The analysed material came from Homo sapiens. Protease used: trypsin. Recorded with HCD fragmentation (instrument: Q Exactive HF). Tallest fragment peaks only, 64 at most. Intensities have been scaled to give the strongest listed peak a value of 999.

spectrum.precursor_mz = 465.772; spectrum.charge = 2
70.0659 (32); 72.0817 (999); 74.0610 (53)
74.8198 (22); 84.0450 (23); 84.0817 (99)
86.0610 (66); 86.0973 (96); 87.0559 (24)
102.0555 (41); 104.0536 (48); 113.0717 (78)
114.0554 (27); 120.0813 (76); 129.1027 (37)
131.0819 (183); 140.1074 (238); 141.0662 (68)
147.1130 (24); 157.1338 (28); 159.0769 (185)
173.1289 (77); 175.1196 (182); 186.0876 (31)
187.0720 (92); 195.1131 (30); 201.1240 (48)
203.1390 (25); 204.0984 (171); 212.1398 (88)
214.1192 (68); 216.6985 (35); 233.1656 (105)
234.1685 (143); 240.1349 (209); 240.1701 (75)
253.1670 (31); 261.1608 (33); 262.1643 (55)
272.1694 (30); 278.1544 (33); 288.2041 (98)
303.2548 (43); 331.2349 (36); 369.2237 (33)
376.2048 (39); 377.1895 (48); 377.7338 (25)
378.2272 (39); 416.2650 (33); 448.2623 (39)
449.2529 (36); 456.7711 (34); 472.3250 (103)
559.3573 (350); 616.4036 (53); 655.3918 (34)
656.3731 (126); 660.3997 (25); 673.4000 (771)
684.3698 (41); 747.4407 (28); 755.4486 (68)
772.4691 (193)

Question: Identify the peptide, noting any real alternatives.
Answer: GTVNSK[Propionyl]LR
Probability correct: 0.90
Could also be: none

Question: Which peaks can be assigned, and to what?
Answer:
m/z 175.12: y1
m/z 288.20: y2
m/z 472.33: y3
m/z 559.36: y4
m/z 673.40: y5
m/z 772.47: y6
m/z 159.08: b2
m/z 655.39: y5-H2O
m/z 656.37: y5-NH3
m/z 755.45: y6-NH3
m/z 377.73: y6-H2O++
m/z 378.23: y6-NH3++
m/z 141.07: b2-H2O
m/z 240.13: b3-H2O
m/z 131.08: a2
m/z 456.77: parent-H2O++
m/z 173.13: int. TV-CO
m/z 201.12: int. TV
m/z 214.12: int. VN
m/z 72.08: imm V
m/z 74.06: imm T
m/z 86.10: imm L/I
m/z 87.06: imm N